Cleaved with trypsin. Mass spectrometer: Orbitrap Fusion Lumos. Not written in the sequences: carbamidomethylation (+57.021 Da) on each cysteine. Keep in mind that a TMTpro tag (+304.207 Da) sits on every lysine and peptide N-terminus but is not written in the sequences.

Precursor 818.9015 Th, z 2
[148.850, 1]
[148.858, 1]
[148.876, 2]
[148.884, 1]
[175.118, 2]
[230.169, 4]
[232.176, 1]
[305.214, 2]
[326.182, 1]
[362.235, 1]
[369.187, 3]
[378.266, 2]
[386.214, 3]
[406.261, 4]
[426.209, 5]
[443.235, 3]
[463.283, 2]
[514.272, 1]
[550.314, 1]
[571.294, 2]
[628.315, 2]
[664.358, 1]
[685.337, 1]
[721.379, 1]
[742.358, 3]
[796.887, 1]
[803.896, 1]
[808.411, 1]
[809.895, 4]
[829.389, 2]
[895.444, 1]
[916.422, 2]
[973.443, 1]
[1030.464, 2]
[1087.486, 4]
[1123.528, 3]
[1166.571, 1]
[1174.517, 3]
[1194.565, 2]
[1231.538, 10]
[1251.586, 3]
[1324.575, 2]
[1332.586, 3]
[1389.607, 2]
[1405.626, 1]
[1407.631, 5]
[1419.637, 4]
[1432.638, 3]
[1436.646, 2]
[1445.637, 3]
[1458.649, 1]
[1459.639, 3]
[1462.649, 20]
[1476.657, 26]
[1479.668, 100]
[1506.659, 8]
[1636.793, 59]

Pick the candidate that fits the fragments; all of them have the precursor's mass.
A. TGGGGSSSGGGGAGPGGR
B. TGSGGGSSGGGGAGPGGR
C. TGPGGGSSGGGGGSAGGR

B, which is TGSGGGSSGGGGAGPGGR. Ion matches (b and y): 20 for A, 25 for B and 5 for C.

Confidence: secure
Ions assigned: y1 = 175.118; intact tag = 305.214; y4-NH3 = 369.187; a1 = 378.266; y4 = 386.214; b1 = 406.261; y5-NH3 = 426.209; y5 = 443.235; b2 = 463.283; y6 = 514.272; b3 = 550.314; y7 = 571.294; y8 = 628.315; b5 = 664.358; y9 = 685.337; b6 = 721.379; y10 = 742.358; b7 = 808.411; p-H2O^2 = 809.895; y11 = 829.389; b8 = 895.444; y12 = 916.422; y13 = 973.443; y14 = 1030.464; y15 = 1087.486; b12 = 1123.528; a13 = 1166.571; y16 = 1174.517; b13 = 1194.565; y17 = 1231.538; b14 = 1251.586; p = 1636.793